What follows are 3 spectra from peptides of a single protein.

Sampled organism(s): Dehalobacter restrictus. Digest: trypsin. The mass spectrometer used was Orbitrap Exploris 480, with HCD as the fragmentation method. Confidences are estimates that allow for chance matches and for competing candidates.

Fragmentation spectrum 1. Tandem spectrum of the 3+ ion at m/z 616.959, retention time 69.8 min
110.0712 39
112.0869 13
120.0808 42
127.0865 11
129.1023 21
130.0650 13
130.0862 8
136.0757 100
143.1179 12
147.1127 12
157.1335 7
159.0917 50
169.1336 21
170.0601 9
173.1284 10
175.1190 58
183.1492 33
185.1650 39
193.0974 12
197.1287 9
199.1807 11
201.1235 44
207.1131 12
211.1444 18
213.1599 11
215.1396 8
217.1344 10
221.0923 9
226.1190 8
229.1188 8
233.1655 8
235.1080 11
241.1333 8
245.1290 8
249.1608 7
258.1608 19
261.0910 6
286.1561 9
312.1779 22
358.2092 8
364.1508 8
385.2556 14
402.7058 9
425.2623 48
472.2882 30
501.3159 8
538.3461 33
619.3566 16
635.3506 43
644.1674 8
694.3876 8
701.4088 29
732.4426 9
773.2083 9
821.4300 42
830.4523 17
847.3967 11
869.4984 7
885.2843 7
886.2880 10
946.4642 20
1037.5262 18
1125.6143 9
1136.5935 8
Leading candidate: YAEMVYDGVWYSPLR
Estimated confidence: 0.99
Assigned peaks:
136.0757,imm. Y
175.1190,y1
159.0917,imm. W
635.3506,y5
821.4300,y6
472.2882,y4
385.2556,y3
112.0869,imm. R-NH3
207.1131,a2
235.1080,b2
402.7058,y6-NH3^2
364.1508,b3
Probably co-isolated: DIPIYSMC(+57.02)EHHLLPFVGQAHIAYIPR (5+), giving b2 229.1188, y5 619.3566, y6 732.4426, y7 869.4984, y10 1125.6143

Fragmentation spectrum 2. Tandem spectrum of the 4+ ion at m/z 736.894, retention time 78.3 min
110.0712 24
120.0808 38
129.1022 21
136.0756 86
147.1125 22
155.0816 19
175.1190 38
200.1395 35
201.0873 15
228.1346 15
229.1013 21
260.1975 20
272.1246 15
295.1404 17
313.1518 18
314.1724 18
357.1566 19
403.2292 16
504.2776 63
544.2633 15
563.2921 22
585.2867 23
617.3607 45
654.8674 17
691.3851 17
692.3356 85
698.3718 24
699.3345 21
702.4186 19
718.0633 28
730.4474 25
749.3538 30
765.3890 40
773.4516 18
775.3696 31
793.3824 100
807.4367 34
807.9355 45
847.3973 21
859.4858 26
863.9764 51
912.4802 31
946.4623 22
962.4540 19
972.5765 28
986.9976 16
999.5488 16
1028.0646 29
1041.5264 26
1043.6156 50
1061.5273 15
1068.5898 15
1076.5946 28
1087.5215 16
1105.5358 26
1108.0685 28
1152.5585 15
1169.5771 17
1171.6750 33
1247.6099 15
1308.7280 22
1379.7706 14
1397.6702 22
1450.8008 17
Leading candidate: SRGVYETPGGTILYAAHQALELLTLDR
Estimated confidence: 0.99
Assigned peaks:
793.3824,b7
136.0756,imm. Y
692.3356,b6
504.2776,y4
863.9764,y15^2
1043.6156,y9
617.3607,y5
807.9355,y14^2 isotope
765.3890,a7
175.1190,y1
807.4367,y14^2
1171.6750,y10
775.3696,b7-H2O
1028.0646,y19^2
972.5765,y8
1108.0685,b21^2
1076.5946,y20^2
718.0633,y20^3
1105.5358,b11
859.4858,y7
730.4474,y6
110.0712,imm. H
563.2921,b5
1308.7280,y11
155.0816,PG internal
313.1518,TPGG internal
314.1724,ALE internal
654.8674,y11^2
1450.8008,y13
986.9976,b19^2
1087.5215,b11-H2O
999.5488,y18^2
403.2292,y3
544.2633,b11-H2O^2
1379.7706,y12
Probably co-isolated: EAALAELLPMQEGDFYGILK (3+), giving y1 147.1125, b2 201.0873, y2 260.1975, b3 272.1246, b6 585.2867, b7 698.3718, y8 912.4802, y9 1041.5264, y10 1169.5771, y12 1397.6702

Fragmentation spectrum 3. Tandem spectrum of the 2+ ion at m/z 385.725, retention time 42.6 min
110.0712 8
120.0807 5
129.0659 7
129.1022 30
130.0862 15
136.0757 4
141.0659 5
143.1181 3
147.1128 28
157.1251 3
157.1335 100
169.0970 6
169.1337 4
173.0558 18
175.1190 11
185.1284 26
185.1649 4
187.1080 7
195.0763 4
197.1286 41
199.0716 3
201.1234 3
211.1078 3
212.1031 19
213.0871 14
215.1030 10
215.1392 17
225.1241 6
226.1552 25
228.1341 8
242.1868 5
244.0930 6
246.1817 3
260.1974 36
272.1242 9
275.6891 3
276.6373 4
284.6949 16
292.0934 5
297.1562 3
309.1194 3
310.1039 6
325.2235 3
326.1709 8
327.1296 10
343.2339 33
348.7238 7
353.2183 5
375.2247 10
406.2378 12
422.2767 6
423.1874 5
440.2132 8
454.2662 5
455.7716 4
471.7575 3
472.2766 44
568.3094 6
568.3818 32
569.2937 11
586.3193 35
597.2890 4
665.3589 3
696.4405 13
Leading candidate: ALNPDLK
Estimated confidence: 0.99
Assigned peaks:
157.1335,a2
472.2766,y4
260.1974,y2
586.3193,y5
129.1022,y1-H2O
147.1128,y1
185.1284,b2
130.0862,y1-NH3
569.2937,y5-NH3
327.1296,NPD internal
375.2247,y3
326.1709,PDL internal
440.2132,LNPD internal
568.3094,y5-H2O
454.2662,y4-H2O
242.1868,y2-H2O

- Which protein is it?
  Argininosuccinate synthase (argG, A0A857DFM7).

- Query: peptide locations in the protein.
  ALNPDLK (132-138), SRGVYETPGGTILYAAHQALELLTLDR (267-293), YAEMVYDGVWYSPLR (306-320).

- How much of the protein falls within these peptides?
  Together they cover 49 out of 401 residues (12%).